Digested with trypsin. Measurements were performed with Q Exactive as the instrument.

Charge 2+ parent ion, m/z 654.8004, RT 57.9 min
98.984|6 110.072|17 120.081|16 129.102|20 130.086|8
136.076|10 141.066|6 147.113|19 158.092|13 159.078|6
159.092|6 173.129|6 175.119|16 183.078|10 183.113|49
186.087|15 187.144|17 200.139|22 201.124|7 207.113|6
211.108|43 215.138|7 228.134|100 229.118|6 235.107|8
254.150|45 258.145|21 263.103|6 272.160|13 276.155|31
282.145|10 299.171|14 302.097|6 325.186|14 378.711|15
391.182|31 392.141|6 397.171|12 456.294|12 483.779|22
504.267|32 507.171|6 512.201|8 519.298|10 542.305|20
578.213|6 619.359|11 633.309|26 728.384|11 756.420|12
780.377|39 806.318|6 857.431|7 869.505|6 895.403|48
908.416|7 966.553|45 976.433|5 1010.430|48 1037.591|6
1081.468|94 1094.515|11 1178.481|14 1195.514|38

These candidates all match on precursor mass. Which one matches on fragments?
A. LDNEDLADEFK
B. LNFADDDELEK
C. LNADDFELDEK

C. Tally of matched b and y ions: 3 for A, 6 for B and 12 for C.

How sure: near certain, 99%
Marked peaks:
m/z 228.13: b2
m/z 1081.47: y9
m/z 895.40: y7
m/z 1010.43: y8
m/z 211.11: b2-NH3
m/z 780.38: y6
m/z 1195.51: y10
m/z 504.27: y4
m/z 276.16: y2
m/z 391.18: y3
m/z 633.31: y5
m/z 200.14: a2
m/z 258.15: y2-H2O
m/z 129.10: y1-H2O
m/z 147.11: y1
m/z 120.08: immonium F
m/z 186.09: int. NA
m/z 299.17: b3
m/z 1178.48: y10-NH3
m/z 158.09: int. NA-CO
m/z 397.17: b4-NH3
m/z 282.15: b3-NH3
m/z 130.09: y1-NH3
m/z 235.11: int. DF-CO
m/z 512.20: b5-NH3
m/z 201.12: int. LD-CO
m/z 507.17: int. DDFE
m/z 229.12: int. LD
m/z 302.10: int. ADD
m/z 263.10: int. DF